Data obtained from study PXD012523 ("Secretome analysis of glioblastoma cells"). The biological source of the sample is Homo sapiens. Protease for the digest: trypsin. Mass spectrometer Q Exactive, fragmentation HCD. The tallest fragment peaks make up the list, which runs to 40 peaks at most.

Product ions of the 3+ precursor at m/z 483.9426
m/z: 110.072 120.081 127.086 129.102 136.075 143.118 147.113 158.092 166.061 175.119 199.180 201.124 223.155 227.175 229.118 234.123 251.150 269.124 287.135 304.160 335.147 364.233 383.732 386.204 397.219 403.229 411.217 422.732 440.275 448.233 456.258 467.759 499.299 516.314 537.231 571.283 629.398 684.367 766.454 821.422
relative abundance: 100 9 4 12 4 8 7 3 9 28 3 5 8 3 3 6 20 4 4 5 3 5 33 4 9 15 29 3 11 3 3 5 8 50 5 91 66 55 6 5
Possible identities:
  (+57.02)-RIEDIHLLVER (confidence 0.55)
  RIE(+57.02)DIHLLVER (confidence 0.10)
Same sequence; the site is what is uncertain.
Fragment ions (top candidate): {"immonium H": 110.072, "y1-NH3": 158.092, "y1": 175.119, "int LL-CO": 199.180, "int DI-CO": 201.124, "int IH-CO": 223.155, "int LL": 227.175, "int DI": 229.118, "int IH": 251.150, "y2-NH3": 287.135, "y2": 304.160, "int IHL": 364.233, "y6++": 383.732, "y3-NH3": 386.204, "y3": 403.229, "b6++": 411.217, "y7++": 440.275, "b3": 456.258, "b7++": 467.759, "y4": 516.314, "b4": 571.283, "y5": 629.398, "b5": 684.367, "y6": 766.454, "b6": 821.422}